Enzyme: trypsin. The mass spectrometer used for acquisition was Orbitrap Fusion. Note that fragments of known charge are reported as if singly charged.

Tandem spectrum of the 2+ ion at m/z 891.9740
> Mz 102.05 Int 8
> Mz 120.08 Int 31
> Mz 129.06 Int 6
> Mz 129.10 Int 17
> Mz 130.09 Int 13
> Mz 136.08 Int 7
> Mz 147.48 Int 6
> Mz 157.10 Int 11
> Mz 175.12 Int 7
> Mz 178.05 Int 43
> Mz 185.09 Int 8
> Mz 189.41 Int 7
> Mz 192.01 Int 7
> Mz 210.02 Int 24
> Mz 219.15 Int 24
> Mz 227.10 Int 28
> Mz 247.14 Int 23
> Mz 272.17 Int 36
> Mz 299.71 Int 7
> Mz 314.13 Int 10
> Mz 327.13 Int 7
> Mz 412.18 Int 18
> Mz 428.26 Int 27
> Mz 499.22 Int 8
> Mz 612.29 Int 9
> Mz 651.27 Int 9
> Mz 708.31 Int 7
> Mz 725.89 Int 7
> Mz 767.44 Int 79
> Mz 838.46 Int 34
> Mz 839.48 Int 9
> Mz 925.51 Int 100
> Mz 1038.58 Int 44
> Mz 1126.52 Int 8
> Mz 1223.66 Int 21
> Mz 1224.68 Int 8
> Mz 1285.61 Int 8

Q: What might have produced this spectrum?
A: FVSPEGQLSAPLEGVPR
P(correct): 99%

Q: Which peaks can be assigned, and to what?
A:
102.05  immonium E
120.08  immonium F
129.10  internal GV-CO
157.10  internal GV
175.12  y1
185.09  internal SP
219.15  a2
227.10  internal PE
247.14  b2
272.17  y2
314.13  internal SPE
412.18  internal PEGQ
428.26  y4
767.44  y7
925.51  y9

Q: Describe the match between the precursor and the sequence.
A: The error is +1.3 ppm relative to the theoretical m/z of 891.9729.

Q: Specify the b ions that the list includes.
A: b2.

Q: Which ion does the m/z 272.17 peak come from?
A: What appears at m/z 272.17 is y2, namely the last 2 residues (PR), charge 1+.